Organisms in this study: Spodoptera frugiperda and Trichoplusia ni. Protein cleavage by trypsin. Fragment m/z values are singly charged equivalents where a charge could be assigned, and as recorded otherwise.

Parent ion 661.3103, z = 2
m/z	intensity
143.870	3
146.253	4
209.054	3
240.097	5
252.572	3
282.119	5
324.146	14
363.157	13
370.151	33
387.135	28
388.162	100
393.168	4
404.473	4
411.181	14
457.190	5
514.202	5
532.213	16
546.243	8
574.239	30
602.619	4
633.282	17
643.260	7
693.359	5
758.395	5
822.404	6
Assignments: y6 at 693.359; y7 +E at 822.404; b2 +(pyro)-QQ at 240.097; b3 +M(ox) at 387.135
Best candidate: (pyro)-QQM(ox)IETQM(ox)AVK [90%]
Elemental formula: C54H92N14O20S2
Error: +0.5 ppm
Bonds covered: 4 of 10
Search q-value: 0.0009
Order not shown by the fragments: Q1-Q2, T6-K11